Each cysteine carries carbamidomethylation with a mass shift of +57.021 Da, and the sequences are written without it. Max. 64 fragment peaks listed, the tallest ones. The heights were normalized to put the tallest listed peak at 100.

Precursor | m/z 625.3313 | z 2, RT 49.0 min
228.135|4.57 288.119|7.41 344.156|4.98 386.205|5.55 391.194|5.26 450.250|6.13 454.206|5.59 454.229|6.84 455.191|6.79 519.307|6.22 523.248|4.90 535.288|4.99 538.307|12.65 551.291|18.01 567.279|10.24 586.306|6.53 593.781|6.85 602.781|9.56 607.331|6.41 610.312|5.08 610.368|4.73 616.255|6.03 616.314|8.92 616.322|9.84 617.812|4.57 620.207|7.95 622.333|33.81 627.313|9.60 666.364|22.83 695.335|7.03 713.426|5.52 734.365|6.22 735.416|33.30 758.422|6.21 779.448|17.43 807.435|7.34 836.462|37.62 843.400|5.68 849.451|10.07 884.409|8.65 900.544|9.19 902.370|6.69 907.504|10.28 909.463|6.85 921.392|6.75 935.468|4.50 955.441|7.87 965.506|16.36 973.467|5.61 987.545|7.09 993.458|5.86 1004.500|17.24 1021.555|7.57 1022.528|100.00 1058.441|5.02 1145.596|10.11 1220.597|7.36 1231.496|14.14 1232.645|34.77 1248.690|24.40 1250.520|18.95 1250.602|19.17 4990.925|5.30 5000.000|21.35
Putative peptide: NLGETLATFQR [99%]
Modifications: none; Chemical formula: C54H88N16O18; Calculated monoisotopic mass: 1248.6463 Da; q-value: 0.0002
Marked peaks: 1022.528 (y9); 836.462 (y7); 622.333 (y5); 735.416 (y6); 551.291 (y4); 965.506 (y8); 616.322 (parent-18^2); 288.119 (internal GET); 450.250 (y3); 228.135 (b2)

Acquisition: Taxon: Adineta vaga. Conditions of this sample: material: whole animal soluble protein extract. The enzyme used for digestion was trypsin. Spectra from timsTOF Pro.